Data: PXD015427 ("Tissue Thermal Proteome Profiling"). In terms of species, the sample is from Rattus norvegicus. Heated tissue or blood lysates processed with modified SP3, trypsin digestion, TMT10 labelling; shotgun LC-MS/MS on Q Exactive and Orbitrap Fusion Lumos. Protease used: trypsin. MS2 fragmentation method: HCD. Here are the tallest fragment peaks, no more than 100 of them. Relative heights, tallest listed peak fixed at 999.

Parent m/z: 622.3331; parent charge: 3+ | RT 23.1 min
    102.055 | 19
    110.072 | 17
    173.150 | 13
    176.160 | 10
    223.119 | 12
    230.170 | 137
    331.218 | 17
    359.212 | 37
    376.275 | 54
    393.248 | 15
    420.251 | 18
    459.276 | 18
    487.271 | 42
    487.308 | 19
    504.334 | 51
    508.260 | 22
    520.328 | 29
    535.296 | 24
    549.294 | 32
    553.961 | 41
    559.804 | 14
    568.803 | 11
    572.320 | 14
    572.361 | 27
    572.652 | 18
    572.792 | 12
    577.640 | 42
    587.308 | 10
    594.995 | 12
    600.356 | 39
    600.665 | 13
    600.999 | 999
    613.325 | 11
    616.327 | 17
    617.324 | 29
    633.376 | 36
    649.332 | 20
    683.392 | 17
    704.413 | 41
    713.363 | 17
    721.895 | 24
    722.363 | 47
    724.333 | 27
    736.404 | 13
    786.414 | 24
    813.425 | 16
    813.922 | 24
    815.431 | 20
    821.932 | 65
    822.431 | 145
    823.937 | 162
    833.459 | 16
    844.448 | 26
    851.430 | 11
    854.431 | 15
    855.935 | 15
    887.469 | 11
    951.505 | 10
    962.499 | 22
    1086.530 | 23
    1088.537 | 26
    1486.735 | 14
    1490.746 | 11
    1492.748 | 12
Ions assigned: y1 +K[+229.1629] (376.275), y2 +Q (504.334), y3 +E (633.376), y4 +A (704.413), y5 +E (833.459), y6 +E (962.499), y7++ +R (559.804), b1 +[+229.1629]-E (359.212), b2 +Q (487.271), b3 +L (600.356), y2-NH3 (487.308), b4-CH4SO (683.392), b6-NH3++ (508.260), a1 (331.218), a2 (459.276), a3 (572.361), prec-CH4SO+++ (600.999), prec-H2O+++ (616.327), imm(E) (102.055), intact tag (230.170)
Proposed sequence: [+229.1629]-EQLM[+15.9949]REEAEQK[+229.1629] [99%]
Modifications: a TMT 6/10/11-plex tag on the N-terminus, oxidation on M4 and a TMT 6/10/11-plex tag on K11
Formula: C72[13C]8H135N19[15N]2O27S
Error: +0.5 ppm
Bond coverage: 10 of 10
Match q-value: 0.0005
Order taken from the database: none